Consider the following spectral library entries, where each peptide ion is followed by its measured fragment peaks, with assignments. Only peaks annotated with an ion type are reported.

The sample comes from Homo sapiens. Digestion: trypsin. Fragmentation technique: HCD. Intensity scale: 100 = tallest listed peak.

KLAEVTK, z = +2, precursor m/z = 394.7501
129.103	83	y1-H2O
130.087	14	y1-NH3
147.114	24	y1
157.134	3	int LA-CO
173.093	1	int AE-CO
185.130	8	int LA
201.089	5	int AE
201.125	3	int VT
213.124	2	b4-NH3++
214.193	2	a2
224.178	3	b2-H2O
225.161	7	b2-NH3
230.152	9	y2-H2O
242.188	5	b2
248.163	30	y2
296.199	4	b3-NH3
300.158	6	int AEV
314.174	13	int LAE
329.222	2	y3-H2O
330.169	1	int EVT
347.232	15	y3
386.237	78	parent-NH3++
401.207	6	int AEVT
413.244	4	int LAEV
425.242	8	b4-NH3
442.269	3	b4
458.266	3	y4-H2O
476.276	8	y4
513.343	3	a5
523.328	1	b5-H2O
524.316	4	b5-NH3
529.303	4	y5-H2O
541.339	7	b5
547.313	82	y5
614.391	3	a6
624.375	4	b6-H2O
642.388	9	b6
660.398	100	y6
Confidence: high

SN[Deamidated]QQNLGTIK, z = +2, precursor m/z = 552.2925
129.103	15	y1-H2O
130.087	22	y1-NH3
147.114	50	y1
175.073	17	a2
185.057	15	b2-H2O
203.068	48	b2
243.111	6	int QN
244.095	22	int N[Deamidated]Q
257.127	7	int QQ
260.199	31	y2
303.134	6	a3
313.117	29	b3-H2O
331.127	34	b3
361.248	23	y3
400.259	21	y4-H2O
418.269	92	y4
441.177	6	b4-H2O
442.257	45	y8-H2O++
451.263	8	y8++
459.188	7	b4
500.263	7	y9-NH3++
531.355	42	y5
543.287	6	parent-H2O++
543.782	13	parent-NH3++
556.207	7	b5-NH3
628.371	10	y6-NH3
645.398	89	y6
669.293	6	b6-NH3
686.315	6	b6
755.447	19	y7-H2O
756.433	54	y7-NH3
773.457	100	y7
884.489	34	y8-NH3
901.516	25	y8
Confidence: high

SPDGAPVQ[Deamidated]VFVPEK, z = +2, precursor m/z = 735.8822
120.081	4	F immonium
147.113	11	y1
157.098	18	a2
169.134	9	int PV-CO
173.057	4	int DG
185.093	13	b2
197.130	7	int PV
199.108	5	int PE-CO
213.087	17	int PD
227.103	11	int PE
244.093	5	int DGA
270.109	14	int PDG
282.109	13	b3-H2O
300.120	20	b3
325.187	9	int GAPV
326.170	13	int PVQ[Deamidated]
339.131	6	b4-H2O
341.147	18	int PDGA
355.198	6	y3-H2O
357.142	19	b4
373.209	100	y3
400.184	40	a5
410.168	36	b5-H2O
425.242	12	int PVQ[Deamidated]V
428.179	51	b5
472.279	16	y4
522.297	9	y9++
572.312	22	int PVQ[Deamidated]VF
577.321	5	y11-H2O++
619.346	13	y5
624.299	4	b7
671.382	24	int PVQ[Deamidated]VFV
718.423	8	y6
847.460	12	y7
852.415	5	b9
946.526	4	y8
1043.584	100	y9
1098.554	7	b11
1171.640	14	y11
1286.667	9	y12
Confidence: high

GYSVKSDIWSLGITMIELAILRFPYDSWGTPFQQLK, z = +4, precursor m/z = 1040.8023
129.104	20	y1-H2O
136.077	16	Y immonium
147.114	11	y1
159.093	75	W immonium
193.099	17	a2
217.137	13	int FP-CO
245.132	12	int FP
260.199	14	y2
308.127	11	b3
371.231	14	y3-NH3
373.191	16	int PFQ
388.260	15	y3
389.187	15	b4-H2O
444.250	13	int KSDI
501.249	20	int PFQQ
516.320	13	y4
647.335	20	b12++
647.837	20	b12++ iso1
737.351	12	b7
745.395	15	b14-H2O++
745.899	24	b14-H2O++ iso1
754.402	22	b14++
760.444	100	y6
850.440	42	b8
857.426	17	y14++
861.495	20	y7
918.515	68	y8
935.478	41	y15++
992.023	25	y16++
1036.521	31	b9
1048.565	37	y17++
1084.085	37	y18++
1084.584	62	y18++ iso1
1104.594	16	y9
1105.551	29	b10-H2O
1123.555	28	b10
1140.626	26	y19++
1141.127	40	y19++ iso1
1191.631	32	y10
1196.637	12	y20-NH3++
1205.155	38	y20++
1224.195	21	b22++
1236.642	24	b11
1261.698	29	y21++
1293.661	41	b12
1306.667	12	y11
1327.224	16	y22++
1377.743	20	y23++
1378.242	39	y23++ iso1
1406.757	12	b13
1566.787	16	y13
1713.850	11	y14
1714.841	15	y14 iso1
Confidence: high